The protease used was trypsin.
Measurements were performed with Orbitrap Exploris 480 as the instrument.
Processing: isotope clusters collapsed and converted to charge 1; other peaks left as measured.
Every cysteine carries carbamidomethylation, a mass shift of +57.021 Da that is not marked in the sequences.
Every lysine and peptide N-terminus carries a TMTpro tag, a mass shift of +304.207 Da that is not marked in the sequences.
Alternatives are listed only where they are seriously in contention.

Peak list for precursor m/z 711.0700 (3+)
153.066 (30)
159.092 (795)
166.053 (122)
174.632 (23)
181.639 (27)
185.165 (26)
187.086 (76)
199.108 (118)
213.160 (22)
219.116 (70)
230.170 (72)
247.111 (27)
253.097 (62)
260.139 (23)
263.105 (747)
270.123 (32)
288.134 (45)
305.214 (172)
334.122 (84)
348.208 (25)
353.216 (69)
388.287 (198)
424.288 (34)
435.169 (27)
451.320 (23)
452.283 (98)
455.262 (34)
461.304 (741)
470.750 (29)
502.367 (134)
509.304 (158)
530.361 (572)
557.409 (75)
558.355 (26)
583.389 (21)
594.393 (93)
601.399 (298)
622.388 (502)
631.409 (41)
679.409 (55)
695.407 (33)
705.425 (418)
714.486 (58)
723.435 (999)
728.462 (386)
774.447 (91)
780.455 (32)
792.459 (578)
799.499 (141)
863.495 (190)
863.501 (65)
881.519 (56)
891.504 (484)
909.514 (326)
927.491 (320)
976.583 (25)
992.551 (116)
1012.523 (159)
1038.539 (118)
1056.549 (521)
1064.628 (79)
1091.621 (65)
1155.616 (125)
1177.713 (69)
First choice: FGVMWMVIAPKPM(+15.99)
Estimated confidence: 90%
Close rivals: none in contention
Modifications: oxidation on M13
Monoisotopic mass: 2130.1689 Da
Error: +9.0 ppm
Explained intensity: 36%
Neutral mass: 2130.188 Da
Order not shown by the fragments: V3-V7
Peak annotations:
153.066 (30) <none>
159.092 (795) <immonium W>
166.053 (122) <y(1)>
174.632 (23) <none>
181.639 (27) <none>
185.165 (26) <none>
187.086 (76) <none>
199.108 (118) <y(2)-CH4SO>
213.160 (22) <none>
219.116 (70) <none>
230.170 (72) <none>
247.111 (27) <none>
253.097 (62) <none>
260.139 (23) <none>
263.105 (747) <y(2)>
270.123 (32) <none>
288.134 (45) <none>
305.214 (172) <whole tag>
334.122 (84) <none>
348.208 (25) <y(3)^2>
353.216 (69) <none>
388.287 (198) <none>
424.288 (34) <a(1)>
435.169 (27) <none>
451.320 (23) <none>
452.283 (98) <b(1)>
455.262 (34) <none>
461.304 (741) <none>
470.750 (29) <none>
502.367 (134) <none>
509.304 (158) <b(2)>
530.361 (572) <none>
557.409 (75) <none>
558.355 (26) <none>
583.389 (21) <none>
594.393 (93) <none>
601.399 (298) <internal APK>
622.388 (502) <none>
631.409 (41) <y(3)-CH4SO>
679.409 (55) <none>
695.407 (33) <y(3)>
705.425 (418) <none>
714.486 (58) <internal IAPK>
723.435 (999) <none>
728.462 (386) <y(4)-CH4SO>
774.447 (91) <y(4)-H2O>
780.455 (32) <none>
792.459 (578) <y(4)>
799.499 (141) <y(5)-CH4SO>
863.495 (190) <y(5)>
863.501 (65) <none>
881.519 (56) <none>
891.504 (484) <none>
909.514 (326) <none>
927.491 (320) <none>
976.583 (25) <y(6)>
992.551 (116) <none>
1012.523 (159) <none>
1038.539 (118) <none>
1056.549 (521) <none>
1064.628 (79) <none>
1091.621 (65) <none>
1155.616 (125) <none>
1177.713 (69) <none>